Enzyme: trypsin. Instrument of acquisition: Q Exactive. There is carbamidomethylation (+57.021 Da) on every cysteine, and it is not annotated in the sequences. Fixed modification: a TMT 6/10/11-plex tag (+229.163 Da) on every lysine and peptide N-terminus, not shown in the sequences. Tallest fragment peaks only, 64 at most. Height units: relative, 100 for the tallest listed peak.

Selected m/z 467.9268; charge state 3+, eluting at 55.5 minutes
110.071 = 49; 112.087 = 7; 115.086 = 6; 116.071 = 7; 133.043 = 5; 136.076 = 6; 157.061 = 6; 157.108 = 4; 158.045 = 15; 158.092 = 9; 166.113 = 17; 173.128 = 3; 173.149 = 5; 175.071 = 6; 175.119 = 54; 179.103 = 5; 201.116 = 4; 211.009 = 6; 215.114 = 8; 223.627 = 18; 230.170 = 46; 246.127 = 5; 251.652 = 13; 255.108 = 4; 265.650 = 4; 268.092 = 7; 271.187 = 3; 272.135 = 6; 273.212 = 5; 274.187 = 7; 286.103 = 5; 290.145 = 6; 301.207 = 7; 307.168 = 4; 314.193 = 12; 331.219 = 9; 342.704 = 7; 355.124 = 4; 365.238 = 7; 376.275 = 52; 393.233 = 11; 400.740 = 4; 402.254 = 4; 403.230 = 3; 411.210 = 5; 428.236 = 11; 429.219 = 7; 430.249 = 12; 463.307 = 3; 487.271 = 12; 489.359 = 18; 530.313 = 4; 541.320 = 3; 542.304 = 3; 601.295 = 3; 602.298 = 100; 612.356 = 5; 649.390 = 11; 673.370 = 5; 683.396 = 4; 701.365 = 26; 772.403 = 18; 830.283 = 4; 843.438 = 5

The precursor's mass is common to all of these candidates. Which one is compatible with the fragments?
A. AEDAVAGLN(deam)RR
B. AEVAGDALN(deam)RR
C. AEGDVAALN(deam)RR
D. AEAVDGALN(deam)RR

AEGDVAALN(deam)RR (C).

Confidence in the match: very strong, 99%
Ions assigned: 175.119 (y1), 331.219 (y2), 166.113 (y2++), 223.627 (y3++), 400.740 (y7++), 301.207 (b1), 430.249 (b2), 487.271 (b3), 602.298 (b4), 701.365 (b5), 772.403 (b6), 843.438 (b7), 157.108 (y1-H2O), 158.092 (y1-NH3), 314.193 (y2-NH3), 428.236 (y3-H2O), 429.219 (y3-NH3), 215.114 (y3-NH3++), 541.320 (y4-H2O), 542.304 (y4-NH3), 273.212 (a1), 402.254 (a2), 673.370 (a5), 272.135 (int. N(deam)R), 112.087 (imm(R-NH3)), 230.170 (cleaved tag)